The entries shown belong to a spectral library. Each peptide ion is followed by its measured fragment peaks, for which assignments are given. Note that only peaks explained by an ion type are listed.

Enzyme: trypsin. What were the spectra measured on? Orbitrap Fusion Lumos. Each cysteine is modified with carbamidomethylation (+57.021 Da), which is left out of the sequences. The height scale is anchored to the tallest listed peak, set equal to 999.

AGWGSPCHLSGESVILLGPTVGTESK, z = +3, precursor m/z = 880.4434
mz 159.092; relInt 205; annotation immonium W
mz 199.180; relInt 80; annotation internal IL-CO
mz 227.175; relInt 48; annotation internal IL
mz 234.145; relInt 76; annotation y2
mz 238.119; relInt 42; annotation internal GPT-H2O
mz 244.107; relInt 38; annotation internal GW
mz 256.128; relInt 31; annotation internal GPT
mz 315.145; relInt 42; annotation b3
mz 345.176; relInt 32; annotation y3-H2O
mz 372.167; relInt 29; annotation b4
mz 441.189; relInt 43; annotation b5-H2O
mz 459.197; relInt 55; annotation b5
mz 464.233; relInt 53; annotation y4
mz 503.246; relInt 41; annotation y5-H2O
mz 521.257; relInt 243; annotation y5
mz 620.336; relInt 108; annotation y6
mz 652.285; relInt 36; annotation internal PCHLSG
mz 721.376; relInt 47; annotation y7
mz 800.406; relInt 63; annotation y8-H2O
mz 818.424; relInt 516; annotation y8
mz 853.337; relInt 39; annotation b8
mz 857.439; relInt 70; annotation y9-H2O
mz 858.428; relInt 30; annotation y9-NH3
mz 875.445; relInt 999; annotation y9
mz 966.427; relInt 131; annotation b9
mz 988.531; relInt 365; annotation y10
mz 1053.455; relInt 41; annotation b10
mz 1101.610; relInt 160; annotation y11
mz 1214.694; relInt 76; annotation y12
mz 1221.516; relInt 66; annotation b12-H2O
mz 1239.540; relInt 57; annotation b12
mz 1308.540; relInt 592; annotation b13-H2O
mz 1326.552; relInt 269; annotation b13
mz 1407.614; relInt 316; annotation b14-H2O
mz 1425.616; relInt 283; annotation b14
mz 1538.711; relInt 36; annotation b15
Probability correct: 99%

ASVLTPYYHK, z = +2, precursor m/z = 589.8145
mz 110.071; relInt 59; annotation immonium H
mz 129.101; relInt 60; annotation y1-H2O
mz 130.086; relInt 42; annotation y1-NH3
mz 131.081; relInt 53; annotation a2
mz 136.076; relInt 41; annotation immonium Y
mz 147.112; relInt 69; annotation y1
mz 159.076; relInt 84; annotation b2
mz 159.112; relInt 75; annotation internal SV-CO
mz 185.164; relInt 88; annotation internal VL-CO
mz 187.107; relInt 53; annotation internal SV
mz 187.143; relInt 28; annotation internal LT-CO
mz 213.159; relInt 73; annotation internal VL
mz 215.139; relInt 100; annotation internal LT
mz 240.134; relInt 644; annotation b3-H2O
mz 258.143; relInt 118; annotation b3
mz 261.124; relInt 52; annotation internal PY
mz 266.161; relInt 146; annotation y2-H2O
mz 284.171; relInt 295; annotation y2
mz 301.129; relInt 67; annotation internal YH
mz 314.206; relInt 46; annotation internal VLT
mz 343.234; relInt 39; annotation a4
mz 353.218; relInt 30; annotation b4-H2O
mz 354.180; relInt 78; annotation y5++
mz 371.231; relInt 29; annotation b4
mz 396.193; relInt 38; annotation y6-NH3++
mz 404.704; relInt 51; annotation y6++
mz 424.188; relInt 80; annotation internal PYY
mz 447.232; relInt 209; annotation y3
mz 472.277; relInt 38; annotation b5
mz 561.246; relInt 81; annotation internal PYYH
mz 610.293; relInt 51; annotation y4
mz 707.350; relInt 999; annotation y5
mz 790.389; relInt 115; annotation y6-H2O
mz 808.398; relInt 693; annotation y6
mz 903.474; relInt 138; annotation y7-H2O
mz 921.478; relInt 400; annotation y7
mz 1020.549; relInt 71; annotation y8
Probability correct: 99%

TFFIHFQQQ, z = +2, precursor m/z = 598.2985
mz 101.071; relInt 105; annotation immonium Q
mz 110.071; relInt 111; annotation immonium H
mz 120.081; relInt 216; annotation immonium F
mz 130.050; relInt 158; annotation y1-NH3
mz 147.076; relInt 211; annotation y1
mz 221.128; relInt 999; annotation a2
mz 249.123; relInt 236; annotation b2
mz 258.107; relInt 107; annotation y2-NH3
mz 275.133; relInt 39; annotation y2
mz 276.135; relInt 49; annotation internal FQ
mz 285.134; relInt 87; annotation internal HF
mz 385.183; relInt 24; annotation y3-H2O
mz 386.166; relInt 46; annotation y3-NH3
mz 396.193; relInt 74; annotation b3
mz 398.218; relInt 241; annotation internal FIH
mz 404.196; relInt 23; annotation internal FQQ
mz 413.194; relInt 62; annotation internal HFQ
mz 533.239; relInt 34; annotation y4-NH3
mz 545.284; relInt 83; annotation internal FFIH
mz 618.337; relInt 38; annotation a5
mz 646.334; relInt 57; annotation b5
mz 670.296; relInt 62; annotation y5-NH3
mz 687.322; relInt 83; annotation y5
mz 765.412; relInt 32; annotation a6
mz 783.369; relInt 23; annotation y6-NH3
mz 793.406; relInt 82; annotation b6
mz 800.401; relInt 28; annotation y6
mz 921.464; relInt 105; annotation b7
mz 930.447; relInt 107; annotation y7-NH3
mz 947.473; relInt 142; annotation y7
mz 1049.536; relInt 23; annotation b8
Probability correct: 99%